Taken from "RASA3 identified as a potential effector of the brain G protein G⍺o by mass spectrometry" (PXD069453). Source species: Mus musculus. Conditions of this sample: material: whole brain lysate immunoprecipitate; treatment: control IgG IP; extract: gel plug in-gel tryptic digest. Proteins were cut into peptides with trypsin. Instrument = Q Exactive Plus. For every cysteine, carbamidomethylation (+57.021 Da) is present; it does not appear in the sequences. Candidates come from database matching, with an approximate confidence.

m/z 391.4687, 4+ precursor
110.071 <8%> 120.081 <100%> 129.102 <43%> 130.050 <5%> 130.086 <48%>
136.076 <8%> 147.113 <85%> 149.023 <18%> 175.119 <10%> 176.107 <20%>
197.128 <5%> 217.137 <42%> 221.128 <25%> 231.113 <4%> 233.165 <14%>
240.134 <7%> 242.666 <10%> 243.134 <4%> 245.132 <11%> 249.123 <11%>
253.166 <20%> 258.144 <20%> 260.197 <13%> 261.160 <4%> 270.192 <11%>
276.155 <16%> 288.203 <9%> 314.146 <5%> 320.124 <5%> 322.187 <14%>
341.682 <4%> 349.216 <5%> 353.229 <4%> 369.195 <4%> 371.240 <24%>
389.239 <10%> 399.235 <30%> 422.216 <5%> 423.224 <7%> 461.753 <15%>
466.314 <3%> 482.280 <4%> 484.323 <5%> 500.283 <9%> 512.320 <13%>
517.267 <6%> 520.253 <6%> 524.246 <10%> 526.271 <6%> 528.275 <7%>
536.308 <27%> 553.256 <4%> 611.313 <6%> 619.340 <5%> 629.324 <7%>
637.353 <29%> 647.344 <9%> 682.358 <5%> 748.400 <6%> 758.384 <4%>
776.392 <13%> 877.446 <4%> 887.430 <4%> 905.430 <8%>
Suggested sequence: IRELETRLEFEK (confident)
Share of listed intensity explained: 52%
Bonds covered: 7 of 11
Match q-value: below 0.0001
From protein: Unconventional myosin-XVIIIa (Myo18a, Q9JMH9)
Residues: 1820-1831
Species: Mus musculus
Peak identities:
ion	m/z
imm. F	120.08
y1	147.11
y1-NH3	130.09
y1-H2O	129.10
b3	399.24
a3	371.24
y2-H2O	258.14
b2-NH3	253.17
y2	276.16
y7(2+)	461.75
b4	512.32
b2	270.19
LETR internal	500.28
y3	423.22
RELE internal	528.28
y8-H2O(2+)	517.27
y8(2+)	526.27
a4	484.32
EL internal	243.13